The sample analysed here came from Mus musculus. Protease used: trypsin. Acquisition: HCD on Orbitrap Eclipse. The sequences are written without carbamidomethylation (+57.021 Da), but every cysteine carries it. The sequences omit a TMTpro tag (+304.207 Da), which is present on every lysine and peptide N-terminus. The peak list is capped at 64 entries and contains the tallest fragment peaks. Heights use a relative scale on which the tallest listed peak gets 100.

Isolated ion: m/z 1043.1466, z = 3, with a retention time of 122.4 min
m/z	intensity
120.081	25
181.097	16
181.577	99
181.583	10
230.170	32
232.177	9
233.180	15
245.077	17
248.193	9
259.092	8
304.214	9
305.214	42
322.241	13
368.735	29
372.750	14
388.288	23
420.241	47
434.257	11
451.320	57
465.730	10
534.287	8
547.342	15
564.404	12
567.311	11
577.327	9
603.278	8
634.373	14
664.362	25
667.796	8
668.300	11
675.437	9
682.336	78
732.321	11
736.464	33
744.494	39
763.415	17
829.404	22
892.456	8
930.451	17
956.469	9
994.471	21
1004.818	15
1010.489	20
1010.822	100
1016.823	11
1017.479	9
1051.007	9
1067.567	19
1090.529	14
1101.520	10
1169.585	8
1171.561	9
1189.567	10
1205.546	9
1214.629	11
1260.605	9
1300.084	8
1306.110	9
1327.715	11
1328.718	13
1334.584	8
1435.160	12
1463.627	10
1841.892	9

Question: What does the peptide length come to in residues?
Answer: It has 21 residues.

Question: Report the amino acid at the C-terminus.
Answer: K (lysine).

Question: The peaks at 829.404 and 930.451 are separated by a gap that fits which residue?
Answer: The distance between the peaks is 101.047, which fits the residue mass of threonine (T), 101.048.

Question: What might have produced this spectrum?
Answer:
* DFDFTSTAAS(+79.97)EEDLFSEDERK - 0.99

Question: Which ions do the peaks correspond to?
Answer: 451.32 [y1] | 304.21 [y2 2+] | 736.46 [y3] | 368.74 [y3 2+] | 1067.57 [y6] | 534.29 [y6 2+] | 1214.63 [y7] | 1327.72 [y8] | 664.36 [y8 2+] | 420.24 [b1] | 567.31 [b2] | 682.34 [b3] | 829.40 [b4] | 930.45 [b5] | 1017.48 [b6] | 1189.57 [b8] | 1260.61 [b9] | 956.47 [y14-H3PO4 2+] | 1171.56 [b8-H2O] | 1010.49 [prec-H3PO4 3+] | 120.08 [immonium F] | 305.21 [intact tag] | 1328.72 [y8 iso1]

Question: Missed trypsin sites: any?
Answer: Missed sites: 1, after R20.

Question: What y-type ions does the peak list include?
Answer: y1, y2, y3, y6, y7 and y8.

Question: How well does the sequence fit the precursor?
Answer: We calculate m/z 1043.1474, so the error is -0.8 ppm.